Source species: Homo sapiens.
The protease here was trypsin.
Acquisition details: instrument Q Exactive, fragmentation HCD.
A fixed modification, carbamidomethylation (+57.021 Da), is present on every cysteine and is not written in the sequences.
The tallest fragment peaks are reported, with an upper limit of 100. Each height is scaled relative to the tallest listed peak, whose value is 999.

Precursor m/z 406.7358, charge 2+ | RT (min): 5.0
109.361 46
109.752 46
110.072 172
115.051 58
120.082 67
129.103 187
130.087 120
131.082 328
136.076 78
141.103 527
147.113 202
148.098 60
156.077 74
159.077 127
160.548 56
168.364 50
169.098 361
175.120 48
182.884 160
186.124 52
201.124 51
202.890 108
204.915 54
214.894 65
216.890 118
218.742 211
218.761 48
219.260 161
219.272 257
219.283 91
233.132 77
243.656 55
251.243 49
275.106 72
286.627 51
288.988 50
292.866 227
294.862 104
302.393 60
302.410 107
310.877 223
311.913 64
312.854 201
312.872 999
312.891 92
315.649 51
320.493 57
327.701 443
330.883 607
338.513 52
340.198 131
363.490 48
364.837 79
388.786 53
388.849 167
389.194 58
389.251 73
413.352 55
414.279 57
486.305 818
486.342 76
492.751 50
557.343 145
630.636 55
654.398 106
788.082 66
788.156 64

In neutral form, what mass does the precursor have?
811.457 Da, calculated as (m/z − 1.00728) × 2.

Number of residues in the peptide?
Number of residues: 7.

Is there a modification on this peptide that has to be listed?
Yes. Present: a diglycine remnant of ubiquitin on K6.

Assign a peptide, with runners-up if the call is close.
SAPAPK[GG]K
How sure: 0.99

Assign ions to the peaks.
y3 486.305
y5^2+ 327.701
a2 131.082
y1 147.113
y1-H2O 129.103
y4 557.343
b2 159.077
y1-NH3 130.087
y5 654.398
y2 389.251

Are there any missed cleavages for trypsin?
None present.

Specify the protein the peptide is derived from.
Histone H2B type 3-B (H2BC26, Q8N257), residues 7 to 13; the same sequence is also encoded elsewhere (other genes: 12).